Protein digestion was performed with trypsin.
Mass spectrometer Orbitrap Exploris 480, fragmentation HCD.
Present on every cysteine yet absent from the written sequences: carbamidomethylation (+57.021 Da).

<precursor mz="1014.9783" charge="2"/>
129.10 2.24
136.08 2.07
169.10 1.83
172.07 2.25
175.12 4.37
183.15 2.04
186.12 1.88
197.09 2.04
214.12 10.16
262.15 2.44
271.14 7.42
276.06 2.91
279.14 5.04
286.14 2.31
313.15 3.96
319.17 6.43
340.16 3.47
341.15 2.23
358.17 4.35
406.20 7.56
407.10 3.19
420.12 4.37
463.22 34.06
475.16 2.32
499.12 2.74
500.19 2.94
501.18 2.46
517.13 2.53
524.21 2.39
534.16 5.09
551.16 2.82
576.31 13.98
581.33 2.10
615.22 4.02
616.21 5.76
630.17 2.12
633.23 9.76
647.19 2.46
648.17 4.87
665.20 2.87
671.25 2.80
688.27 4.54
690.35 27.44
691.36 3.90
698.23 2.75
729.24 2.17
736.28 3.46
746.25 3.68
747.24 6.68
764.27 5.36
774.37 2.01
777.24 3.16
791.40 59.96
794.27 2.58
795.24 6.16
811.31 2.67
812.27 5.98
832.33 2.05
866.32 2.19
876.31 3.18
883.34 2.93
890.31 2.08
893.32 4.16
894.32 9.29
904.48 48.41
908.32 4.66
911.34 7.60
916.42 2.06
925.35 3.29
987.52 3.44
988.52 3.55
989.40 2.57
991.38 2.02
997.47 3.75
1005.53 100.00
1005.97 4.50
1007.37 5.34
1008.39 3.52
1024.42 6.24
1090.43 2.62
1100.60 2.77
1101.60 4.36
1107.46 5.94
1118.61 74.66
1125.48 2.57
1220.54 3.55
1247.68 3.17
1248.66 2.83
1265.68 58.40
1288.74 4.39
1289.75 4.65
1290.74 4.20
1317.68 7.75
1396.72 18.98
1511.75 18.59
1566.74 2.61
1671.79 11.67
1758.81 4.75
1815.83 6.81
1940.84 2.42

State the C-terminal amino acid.
The residue is arginine (R).

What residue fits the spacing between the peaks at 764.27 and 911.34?
A difference of 147.07 is observed; it matches phenylalanine (F), residue mass 147.07.

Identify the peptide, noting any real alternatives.
VNGSCDMFLTLTNLGSGSR - very strong

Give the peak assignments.
internal NG: 172.07
y1: 175.12
a2: 186.12
b2-NH3: 197.09
b2: 214.12
y2: 262.15
b3: 271.14
internal CD: 276.06
y3: 319.17
b4-H2O: 340.16
b4-NH3: 341.15
b4: 358.17
y4: 406.20
internal CDM: 407.10
internal GSCD: 420.12
y5: 463.22
b5-H2O: 500.19
b5-NH3: 501.18
y6: 576.31
b6-H2O: 615.22
b6-NH3: 616.21
b6: 633.23
y7: 690.35
a7: 736.28
b7-NH3: 747.24
b7: 764.27
y8-NH3: 774.37
y8: 791.40
a8: 883.34
b8-H2O: 893.32
b8-NH3: 894.32
y9: 904.48
b8: 911.34
y10-H2O: 987.52
y10-H2O isotope: 988.52
y10: 1005.53
precursor-H2O(2+): 1005.97
b9: 1024.42
y11-H2O: 1100.60
b10-H2O: 1107.46
y11: 1118.61
b11-H2O: 1220.54
y12-H2O: 1247.68
y12-NH3: 1248.66
y12: 1265.68
y13: 1396.72
y14: 1511.75
b14: 1566.74
y15: 1671.79
y16: 1758.81
y17: 1815.83